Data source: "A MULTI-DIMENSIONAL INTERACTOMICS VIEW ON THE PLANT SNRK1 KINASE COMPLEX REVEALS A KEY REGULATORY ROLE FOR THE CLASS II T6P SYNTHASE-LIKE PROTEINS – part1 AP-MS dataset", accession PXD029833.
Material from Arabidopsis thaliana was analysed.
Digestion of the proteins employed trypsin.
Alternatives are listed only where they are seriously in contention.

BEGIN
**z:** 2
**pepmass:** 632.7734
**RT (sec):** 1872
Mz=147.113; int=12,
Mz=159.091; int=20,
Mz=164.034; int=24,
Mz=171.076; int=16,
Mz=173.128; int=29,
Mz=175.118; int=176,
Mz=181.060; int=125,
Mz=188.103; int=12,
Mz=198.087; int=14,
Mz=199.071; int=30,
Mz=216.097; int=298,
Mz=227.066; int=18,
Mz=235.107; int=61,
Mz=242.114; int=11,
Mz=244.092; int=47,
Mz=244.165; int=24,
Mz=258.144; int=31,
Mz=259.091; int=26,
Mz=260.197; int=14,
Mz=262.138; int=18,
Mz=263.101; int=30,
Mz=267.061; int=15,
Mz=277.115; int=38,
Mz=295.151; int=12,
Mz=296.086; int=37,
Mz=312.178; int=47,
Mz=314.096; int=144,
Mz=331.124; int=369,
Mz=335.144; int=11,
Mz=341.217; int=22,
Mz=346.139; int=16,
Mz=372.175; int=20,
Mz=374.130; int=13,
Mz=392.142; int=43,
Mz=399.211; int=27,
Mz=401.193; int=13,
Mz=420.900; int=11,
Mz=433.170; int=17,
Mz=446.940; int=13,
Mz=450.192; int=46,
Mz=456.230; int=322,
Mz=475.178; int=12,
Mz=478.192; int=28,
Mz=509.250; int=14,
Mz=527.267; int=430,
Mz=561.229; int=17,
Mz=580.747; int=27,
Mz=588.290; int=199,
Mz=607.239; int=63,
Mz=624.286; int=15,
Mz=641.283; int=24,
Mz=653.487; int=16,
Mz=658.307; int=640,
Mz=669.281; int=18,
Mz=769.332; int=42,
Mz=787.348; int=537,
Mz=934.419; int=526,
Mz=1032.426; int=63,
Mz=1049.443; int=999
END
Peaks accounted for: y1+ = 175.118, a2+ = 188.103, b2-H2O+ = 198.087, b2-NH3+ = 199.071, b2+ = 216.097, int DF-CO = 235.107, int QD = 244.092, int DF = 263.101, int FE = 277.115, y2-NH3+ = 295.151, y2+ = 312.178, b3-NH3+ = 314.096, b3+ = 331.124, int DFE = 392.142, y3+ = 399.211, y4+ = 456.230, b4+ = 478.192, y5+ = 527.267, y10-NH3++ = 580.747, b5+ = 607.239, y6-NH3+ = 641.283, y6+ = 658.307, y7-H2O+ = 769.332, y7+ = 787.348, y8+ = 934.419, y9-NH3+ = 1032.426, y9+ = 1049.443
What it could be: {"SQDFEMAGSHR": "very strong, 99%"}
Mods: none; Molecular formula: C51H77N17O19S; Theoretical neutral mass: 1263.5302 Da; Precursor mass error: +1.6 ppm; Intensity explained: 85%; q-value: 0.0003; Measured neutral mass: 1263.532 Da; Residues whose order the peaks leave open: S1-Q2